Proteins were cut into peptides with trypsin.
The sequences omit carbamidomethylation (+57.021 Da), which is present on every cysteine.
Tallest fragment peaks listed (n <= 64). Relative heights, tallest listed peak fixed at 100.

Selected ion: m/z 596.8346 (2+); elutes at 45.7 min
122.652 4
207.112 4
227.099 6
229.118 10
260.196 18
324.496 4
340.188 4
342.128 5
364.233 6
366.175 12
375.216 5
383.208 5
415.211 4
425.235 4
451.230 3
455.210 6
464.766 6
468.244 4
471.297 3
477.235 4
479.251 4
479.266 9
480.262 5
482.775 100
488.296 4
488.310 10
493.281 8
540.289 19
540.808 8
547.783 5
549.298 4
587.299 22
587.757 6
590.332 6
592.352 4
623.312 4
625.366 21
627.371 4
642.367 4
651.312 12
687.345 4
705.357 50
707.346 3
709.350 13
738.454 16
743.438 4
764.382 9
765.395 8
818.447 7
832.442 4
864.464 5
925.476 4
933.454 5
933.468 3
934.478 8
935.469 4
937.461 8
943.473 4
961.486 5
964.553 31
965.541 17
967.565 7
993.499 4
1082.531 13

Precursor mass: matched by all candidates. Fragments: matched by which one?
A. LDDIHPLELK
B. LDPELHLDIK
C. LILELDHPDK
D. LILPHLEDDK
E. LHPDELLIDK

Choose B, LDPELHLDIK. Count the b and y ions that match: 6 for A, 12 for B, 1 for C, 1 for D and 4 for E.

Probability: 99%
Peak assignments:
- y2, 260.196
- y4, 488.310
- y5, 625.366
- y6, 738.454
- y8, 964.553
- y8^2+, 482.775
- y9^2+, 540.289
- b2, 229.118
- b4, 455.210
- b6, 705.357
- b7, 818.447
- b8, 933.468
- b6-H2O, 687.345
- int(PEL), 340.188
- int(DPE), 342.128
- int(LHL), 364.233
- int(HLD), 366.175
- int(PELHL), 590.332